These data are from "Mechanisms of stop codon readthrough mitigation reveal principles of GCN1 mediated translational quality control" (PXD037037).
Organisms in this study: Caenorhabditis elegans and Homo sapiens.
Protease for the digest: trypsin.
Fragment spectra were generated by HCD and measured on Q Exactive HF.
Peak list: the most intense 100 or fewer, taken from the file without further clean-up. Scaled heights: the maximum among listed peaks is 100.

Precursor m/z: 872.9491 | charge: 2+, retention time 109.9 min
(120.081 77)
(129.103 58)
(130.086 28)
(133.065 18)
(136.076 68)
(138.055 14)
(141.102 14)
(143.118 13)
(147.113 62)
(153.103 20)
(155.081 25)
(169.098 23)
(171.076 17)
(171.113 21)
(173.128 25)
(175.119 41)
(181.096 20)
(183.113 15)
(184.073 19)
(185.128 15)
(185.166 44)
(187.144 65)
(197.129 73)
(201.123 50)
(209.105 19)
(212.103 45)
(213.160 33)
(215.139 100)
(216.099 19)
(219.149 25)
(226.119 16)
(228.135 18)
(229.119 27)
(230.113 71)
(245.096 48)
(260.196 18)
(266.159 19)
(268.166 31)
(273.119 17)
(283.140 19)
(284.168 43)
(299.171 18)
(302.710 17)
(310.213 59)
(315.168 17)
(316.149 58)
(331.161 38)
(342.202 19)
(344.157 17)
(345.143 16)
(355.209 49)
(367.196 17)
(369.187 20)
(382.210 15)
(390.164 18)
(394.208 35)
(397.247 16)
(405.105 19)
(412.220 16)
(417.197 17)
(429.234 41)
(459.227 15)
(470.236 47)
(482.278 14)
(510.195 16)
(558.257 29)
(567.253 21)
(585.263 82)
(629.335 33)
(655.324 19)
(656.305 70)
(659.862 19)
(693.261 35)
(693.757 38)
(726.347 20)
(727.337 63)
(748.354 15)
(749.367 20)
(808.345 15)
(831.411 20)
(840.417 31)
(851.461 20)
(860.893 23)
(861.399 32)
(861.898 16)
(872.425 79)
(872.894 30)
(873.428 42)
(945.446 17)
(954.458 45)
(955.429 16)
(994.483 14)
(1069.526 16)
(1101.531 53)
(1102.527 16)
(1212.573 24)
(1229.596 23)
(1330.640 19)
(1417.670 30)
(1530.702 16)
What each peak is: 147.113 y1 +K | 284.168 y2 +H | 355.209 y3 +A | 470.236 y4 +D | 585.263 y5 +N(+0.98) | 656.305 y6 +A | 727.337 y7 +A | 840.417 y8 +L | 954.458 y9 +N | 1101.531 y10 +F | 1229.596 y11 +Q | 1330.640 y12 +T | 1417.670 y13 +S | 215.139 b2 +LT | 129.103 y1-H2O | 130.086 y1-NH3 | 266.159 y2-H2O | 567.253 y5-H2O | 1212.573 y11-NH3 | 197.129 b2-H2O | 310.213 b3-H2O | 397.247 b4-H2O | 187.144 a2 | 299.171 int NLA | 120.081 imm. F | 1102.527 y10 isotope
Possible peptides:
* LTLSTQFNLAAN(+0.98)DAHK (firm)
Modified residues: deamidation on N12 | Molecular formula: C76H121N21O26 | Theoretical neutral mass: 1743.8792 Da | Error: +2.6 ppm | Intensity explained: 39% | Cleavages seen: 14 of 15 | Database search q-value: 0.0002 | Protein: Probable voltage-dependent anion-selective channel (vdac-1, Q21752) | Location: 257-272 | Order taken from the database: L1-T2